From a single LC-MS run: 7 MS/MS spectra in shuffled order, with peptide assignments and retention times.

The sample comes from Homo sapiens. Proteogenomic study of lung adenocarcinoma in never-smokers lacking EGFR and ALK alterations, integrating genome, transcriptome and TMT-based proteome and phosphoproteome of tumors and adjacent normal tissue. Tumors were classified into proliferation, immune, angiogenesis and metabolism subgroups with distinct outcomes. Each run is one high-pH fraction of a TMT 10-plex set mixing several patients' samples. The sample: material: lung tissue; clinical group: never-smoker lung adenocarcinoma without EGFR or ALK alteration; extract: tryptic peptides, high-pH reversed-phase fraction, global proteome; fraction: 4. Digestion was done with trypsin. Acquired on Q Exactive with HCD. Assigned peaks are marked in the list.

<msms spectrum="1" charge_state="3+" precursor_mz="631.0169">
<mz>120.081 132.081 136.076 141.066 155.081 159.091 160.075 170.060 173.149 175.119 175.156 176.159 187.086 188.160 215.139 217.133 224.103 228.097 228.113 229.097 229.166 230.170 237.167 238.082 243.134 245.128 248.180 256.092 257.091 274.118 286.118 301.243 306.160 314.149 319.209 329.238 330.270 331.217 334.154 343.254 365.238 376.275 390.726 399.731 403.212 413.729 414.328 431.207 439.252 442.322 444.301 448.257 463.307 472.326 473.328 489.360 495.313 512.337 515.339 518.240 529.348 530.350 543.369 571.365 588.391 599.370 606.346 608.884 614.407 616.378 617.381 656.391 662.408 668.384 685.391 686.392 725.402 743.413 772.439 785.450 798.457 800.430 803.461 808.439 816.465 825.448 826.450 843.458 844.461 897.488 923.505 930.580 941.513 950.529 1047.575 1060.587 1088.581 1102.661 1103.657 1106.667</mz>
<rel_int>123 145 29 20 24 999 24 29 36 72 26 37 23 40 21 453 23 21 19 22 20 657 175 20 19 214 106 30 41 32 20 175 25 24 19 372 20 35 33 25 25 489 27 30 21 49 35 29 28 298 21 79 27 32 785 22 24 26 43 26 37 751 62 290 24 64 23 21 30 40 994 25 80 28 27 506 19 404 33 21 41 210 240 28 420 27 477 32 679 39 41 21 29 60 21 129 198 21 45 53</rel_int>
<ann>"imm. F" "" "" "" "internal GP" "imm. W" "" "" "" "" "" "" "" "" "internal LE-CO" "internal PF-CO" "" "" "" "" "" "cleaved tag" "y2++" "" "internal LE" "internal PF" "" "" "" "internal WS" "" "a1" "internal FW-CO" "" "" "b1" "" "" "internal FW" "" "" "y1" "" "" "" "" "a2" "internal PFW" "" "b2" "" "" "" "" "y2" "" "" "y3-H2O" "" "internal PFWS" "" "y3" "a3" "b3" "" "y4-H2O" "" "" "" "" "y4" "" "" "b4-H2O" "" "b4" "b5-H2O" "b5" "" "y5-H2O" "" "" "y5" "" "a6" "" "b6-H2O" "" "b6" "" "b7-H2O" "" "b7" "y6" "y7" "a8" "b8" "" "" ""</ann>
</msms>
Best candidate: [TMT6plex]-VLEDGTPFWSGPK[TMT6plex] [99%]
Recorded at 161.4 min

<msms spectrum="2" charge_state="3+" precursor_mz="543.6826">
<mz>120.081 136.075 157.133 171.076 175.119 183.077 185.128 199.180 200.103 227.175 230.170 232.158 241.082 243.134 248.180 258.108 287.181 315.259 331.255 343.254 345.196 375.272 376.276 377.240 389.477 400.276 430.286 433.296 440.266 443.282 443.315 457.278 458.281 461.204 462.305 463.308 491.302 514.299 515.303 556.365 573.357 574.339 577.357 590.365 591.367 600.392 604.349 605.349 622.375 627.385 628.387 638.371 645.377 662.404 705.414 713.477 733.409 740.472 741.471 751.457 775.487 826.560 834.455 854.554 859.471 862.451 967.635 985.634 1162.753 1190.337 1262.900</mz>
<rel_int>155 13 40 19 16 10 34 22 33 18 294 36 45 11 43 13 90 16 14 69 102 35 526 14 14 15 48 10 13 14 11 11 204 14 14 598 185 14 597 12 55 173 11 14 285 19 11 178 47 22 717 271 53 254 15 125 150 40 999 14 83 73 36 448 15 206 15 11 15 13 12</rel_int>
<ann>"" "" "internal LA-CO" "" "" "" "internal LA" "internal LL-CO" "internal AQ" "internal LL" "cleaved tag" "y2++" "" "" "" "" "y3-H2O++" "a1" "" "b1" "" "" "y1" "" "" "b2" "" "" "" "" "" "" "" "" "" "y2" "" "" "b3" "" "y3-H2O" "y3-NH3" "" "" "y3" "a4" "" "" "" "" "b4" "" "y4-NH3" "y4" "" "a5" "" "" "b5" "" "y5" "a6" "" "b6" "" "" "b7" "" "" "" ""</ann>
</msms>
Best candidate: [TMT6plex]-LGDLLLLAQSK[TMT6plex] [99%]
Recorded at 175.0 min

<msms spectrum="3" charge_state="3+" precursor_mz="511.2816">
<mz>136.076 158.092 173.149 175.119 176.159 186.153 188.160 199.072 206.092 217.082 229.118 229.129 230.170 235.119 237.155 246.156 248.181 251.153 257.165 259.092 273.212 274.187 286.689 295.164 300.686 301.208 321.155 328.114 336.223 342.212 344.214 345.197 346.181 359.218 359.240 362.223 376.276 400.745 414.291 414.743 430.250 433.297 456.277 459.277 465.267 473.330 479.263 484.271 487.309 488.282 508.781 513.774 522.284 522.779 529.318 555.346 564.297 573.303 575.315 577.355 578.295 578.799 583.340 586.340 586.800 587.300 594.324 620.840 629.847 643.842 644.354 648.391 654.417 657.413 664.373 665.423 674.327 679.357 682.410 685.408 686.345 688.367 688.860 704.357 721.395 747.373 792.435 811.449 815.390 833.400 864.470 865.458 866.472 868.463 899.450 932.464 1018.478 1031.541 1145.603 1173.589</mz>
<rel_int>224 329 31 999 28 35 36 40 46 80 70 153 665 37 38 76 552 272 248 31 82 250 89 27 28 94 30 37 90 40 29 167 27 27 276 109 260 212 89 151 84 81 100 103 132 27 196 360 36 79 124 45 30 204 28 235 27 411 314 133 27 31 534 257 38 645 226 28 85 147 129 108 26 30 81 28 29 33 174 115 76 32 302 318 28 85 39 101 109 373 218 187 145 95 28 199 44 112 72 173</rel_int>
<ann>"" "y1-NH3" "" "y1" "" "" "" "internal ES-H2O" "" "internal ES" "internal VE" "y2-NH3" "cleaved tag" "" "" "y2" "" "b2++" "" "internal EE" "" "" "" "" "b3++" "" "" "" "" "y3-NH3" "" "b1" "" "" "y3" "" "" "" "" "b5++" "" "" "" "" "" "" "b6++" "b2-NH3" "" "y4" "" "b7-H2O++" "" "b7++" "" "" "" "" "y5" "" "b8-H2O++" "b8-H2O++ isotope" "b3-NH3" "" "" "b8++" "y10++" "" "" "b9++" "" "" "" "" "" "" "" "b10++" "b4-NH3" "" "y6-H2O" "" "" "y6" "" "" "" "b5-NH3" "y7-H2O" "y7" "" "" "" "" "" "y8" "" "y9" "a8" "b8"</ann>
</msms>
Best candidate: [TMT6plex]-DRVVEESELAR [99%]
Recorded at 91.3 min

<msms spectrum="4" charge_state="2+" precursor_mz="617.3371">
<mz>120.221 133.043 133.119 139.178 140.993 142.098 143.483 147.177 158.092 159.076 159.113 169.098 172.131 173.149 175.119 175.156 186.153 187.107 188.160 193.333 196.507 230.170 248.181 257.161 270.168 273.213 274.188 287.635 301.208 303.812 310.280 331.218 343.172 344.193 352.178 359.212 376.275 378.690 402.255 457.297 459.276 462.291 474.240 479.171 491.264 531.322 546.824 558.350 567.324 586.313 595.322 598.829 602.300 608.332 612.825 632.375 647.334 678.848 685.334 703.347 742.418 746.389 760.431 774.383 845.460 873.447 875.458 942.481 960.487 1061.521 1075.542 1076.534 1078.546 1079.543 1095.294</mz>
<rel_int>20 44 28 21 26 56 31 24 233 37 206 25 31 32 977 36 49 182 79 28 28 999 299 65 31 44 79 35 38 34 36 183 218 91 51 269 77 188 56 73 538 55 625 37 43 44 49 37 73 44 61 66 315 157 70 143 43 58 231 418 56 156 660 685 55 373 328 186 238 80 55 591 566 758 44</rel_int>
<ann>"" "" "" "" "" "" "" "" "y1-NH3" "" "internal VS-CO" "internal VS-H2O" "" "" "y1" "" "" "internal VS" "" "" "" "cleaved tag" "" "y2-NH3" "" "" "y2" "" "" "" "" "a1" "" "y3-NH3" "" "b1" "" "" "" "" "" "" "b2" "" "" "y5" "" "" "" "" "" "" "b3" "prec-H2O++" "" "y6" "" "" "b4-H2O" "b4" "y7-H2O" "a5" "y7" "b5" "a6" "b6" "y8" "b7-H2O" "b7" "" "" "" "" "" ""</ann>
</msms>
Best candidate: [TMT6plex]-EDQTAVSVR [99%]
Recorded at 82.8 min

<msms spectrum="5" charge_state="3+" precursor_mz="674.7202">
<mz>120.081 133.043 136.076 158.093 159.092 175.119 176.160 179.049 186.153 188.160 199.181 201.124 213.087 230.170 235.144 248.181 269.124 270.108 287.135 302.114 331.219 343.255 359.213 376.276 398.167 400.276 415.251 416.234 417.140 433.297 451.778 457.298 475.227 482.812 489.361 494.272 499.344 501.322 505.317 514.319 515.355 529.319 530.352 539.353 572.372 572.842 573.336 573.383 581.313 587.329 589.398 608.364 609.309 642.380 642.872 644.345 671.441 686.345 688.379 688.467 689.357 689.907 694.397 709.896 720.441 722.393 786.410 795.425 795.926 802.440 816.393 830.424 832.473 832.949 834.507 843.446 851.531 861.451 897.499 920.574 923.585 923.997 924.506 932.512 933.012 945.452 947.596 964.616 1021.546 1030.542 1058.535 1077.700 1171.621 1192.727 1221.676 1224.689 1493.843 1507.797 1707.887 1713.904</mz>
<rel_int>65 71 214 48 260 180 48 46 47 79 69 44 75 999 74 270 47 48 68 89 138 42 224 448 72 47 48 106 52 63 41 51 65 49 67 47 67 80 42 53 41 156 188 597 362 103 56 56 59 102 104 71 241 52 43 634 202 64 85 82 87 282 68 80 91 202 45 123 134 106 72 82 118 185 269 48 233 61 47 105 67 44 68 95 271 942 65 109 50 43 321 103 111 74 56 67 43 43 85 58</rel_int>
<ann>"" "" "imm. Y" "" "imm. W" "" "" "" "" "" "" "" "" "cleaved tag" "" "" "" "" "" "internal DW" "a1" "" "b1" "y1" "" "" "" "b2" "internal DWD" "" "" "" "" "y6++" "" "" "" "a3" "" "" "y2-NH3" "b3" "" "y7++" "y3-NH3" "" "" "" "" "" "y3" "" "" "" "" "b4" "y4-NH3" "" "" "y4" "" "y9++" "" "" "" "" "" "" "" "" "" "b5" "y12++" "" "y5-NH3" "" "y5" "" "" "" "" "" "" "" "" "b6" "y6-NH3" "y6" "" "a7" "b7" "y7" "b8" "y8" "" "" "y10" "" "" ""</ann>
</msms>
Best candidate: [TMT6plex]-EGLDWDLIYVGRK[TMT6plex] [99%]
Recorded at 159.3 min

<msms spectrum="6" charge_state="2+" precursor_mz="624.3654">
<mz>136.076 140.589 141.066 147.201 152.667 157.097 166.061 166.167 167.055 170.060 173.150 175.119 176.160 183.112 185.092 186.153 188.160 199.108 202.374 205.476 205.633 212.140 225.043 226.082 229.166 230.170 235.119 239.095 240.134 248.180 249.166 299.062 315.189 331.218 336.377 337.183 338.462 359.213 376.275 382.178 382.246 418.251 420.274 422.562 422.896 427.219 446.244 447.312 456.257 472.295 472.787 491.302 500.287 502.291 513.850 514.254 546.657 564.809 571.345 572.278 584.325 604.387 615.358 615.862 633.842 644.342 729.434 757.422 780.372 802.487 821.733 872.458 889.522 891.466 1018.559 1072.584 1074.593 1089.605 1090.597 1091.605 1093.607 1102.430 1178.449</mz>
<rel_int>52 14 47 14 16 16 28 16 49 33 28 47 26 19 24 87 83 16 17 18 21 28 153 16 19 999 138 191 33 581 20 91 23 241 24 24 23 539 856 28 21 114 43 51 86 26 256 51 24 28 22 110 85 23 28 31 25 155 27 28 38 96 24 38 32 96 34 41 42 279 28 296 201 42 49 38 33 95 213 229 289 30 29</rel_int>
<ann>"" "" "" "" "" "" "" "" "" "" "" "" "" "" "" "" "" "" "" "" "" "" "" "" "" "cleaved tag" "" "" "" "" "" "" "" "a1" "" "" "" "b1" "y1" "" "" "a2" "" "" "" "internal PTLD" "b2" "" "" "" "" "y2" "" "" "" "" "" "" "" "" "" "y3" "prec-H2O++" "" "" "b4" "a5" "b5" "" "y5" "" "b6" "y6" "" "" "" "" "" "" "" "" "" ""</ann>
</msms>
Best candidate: [TMT6plex]-ESPTLDK[TMT6plex] [90%]
Recorded at 100.0 min

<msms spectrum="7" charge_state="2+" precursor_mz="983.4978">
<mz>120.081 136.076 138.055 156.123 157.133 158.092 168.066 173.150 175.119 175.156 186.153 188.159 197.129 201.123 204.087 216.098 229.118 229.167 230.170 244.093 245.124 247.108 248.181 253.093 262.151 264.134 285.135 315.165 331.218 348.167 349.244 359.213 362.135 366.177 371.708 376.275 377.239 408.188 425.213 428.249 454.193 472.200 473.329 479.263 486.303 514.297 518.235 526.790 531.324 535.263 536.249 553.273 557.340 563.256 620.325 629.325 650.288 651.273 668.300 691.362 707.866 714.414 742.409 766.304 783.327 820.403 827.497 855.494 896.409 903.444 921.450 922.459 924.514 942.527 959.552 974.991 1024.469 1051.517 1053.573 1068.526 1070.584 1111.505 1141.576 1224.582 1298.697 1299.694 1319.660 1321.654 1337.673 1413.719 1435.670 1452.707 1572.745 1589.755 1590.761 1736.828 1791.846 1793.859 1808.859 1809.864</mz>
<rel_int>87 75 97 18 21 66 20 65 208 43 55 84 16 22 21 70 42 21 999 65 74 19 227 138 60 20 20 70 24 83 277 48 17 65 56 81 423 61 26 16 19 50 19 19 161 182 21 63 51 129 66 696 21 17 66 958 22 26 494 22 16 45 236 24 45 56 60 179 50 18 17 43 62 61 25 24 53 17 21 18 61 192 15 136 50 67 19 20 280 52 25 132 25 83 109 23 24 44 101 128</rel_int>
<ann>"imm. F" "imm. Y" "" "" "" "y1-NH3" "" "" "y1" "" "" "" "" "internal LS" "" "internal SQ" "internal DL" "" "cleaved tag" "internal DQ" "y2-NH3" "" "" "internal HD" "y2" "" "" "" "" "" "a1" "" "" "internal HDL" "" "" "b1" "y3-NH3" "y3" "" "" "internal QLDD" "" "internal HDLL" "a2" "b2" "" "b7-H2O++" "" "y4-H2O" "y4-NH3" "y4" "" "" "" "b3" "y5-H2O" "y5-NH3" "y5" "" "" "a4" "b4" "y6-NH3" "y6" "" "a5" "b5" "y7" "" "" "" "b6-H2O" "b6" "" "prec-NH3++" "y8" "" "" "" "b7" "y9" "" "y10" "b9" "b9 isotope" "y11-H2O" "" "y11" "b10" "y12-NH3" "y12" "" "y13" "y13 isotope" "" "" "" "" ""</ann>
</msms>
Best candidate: [TMT6plex]-FHDLLSQLDDQYSR [99%]
Recorded at 155.3 min